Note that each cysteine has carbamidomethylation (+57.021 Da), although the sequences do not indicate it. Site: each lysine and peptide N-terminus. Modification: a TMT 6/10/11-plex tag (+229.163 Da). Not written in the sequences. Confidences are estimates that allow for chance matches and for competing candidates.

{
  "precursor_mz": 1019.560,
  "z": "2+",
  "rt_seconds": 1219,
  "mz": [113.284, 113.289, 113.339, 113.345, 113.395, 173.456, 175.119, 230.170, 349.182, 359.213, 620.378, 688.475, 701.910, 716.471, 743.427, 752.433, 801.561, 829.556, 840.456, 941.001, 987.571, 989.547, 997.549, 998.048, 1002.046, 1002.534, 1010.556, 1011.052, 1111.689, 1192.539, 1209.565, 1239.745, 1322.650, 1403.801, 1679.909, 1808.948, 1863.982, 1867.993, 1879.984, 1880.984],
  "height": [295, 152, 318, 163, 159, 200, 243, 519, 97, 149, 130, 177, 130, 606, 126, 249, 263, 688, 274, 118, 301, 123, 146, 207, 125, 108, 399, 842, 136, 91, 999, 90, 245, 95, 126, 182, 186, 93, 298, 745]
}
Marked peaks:
* 175.119 = y1
* 349.182 = y3
* 1209.565 = y10
* 1322.650 = y11
* 1679.909 = y12
* 840.456 = y12^2
* 359.213 = b1
* 716.471 = b2
* 829.556 = b3
* 1111.689 = b6
* 1239.745 = b7
* 620.378 = b7^2
* 701.910 = b8^2
* 752.433 = b9^2
* 1192.539 = y10-17
* 743.427 = b9-18^2
* 688.475 = a2
* 801.561 = a3
* 1010.556 = p-18^2
* 1011.052 = p-17^2
* 230.170 = whole tag
Peptide: EKLPANQYTWSSR
Assignment confidence: 99%
Modified residues: only the fixed ones; Chemical formula: C86[13C]8H146N22[15N]2O26; Calculated mass: 2037.1049 Da; Matched intensity: 62%; Bonds covered: 9 of 12; Organism: Homo sapiens; Measured neutral mass: 2037.105 Da; Order not fixed by the main ion series: P4-N6

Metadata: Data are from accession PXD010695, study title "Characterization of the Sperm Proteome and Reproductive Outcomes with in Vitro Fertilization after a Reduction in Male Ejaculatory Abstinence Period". The biological material was derived from Homo sapiens. Sample details: material: sperm from semen; clinical group: normal. The protein sample was treated with trypsin for digestion. Tandem mass spectra were obtained on Orbitrap Fusion by means of HCD fragmentation.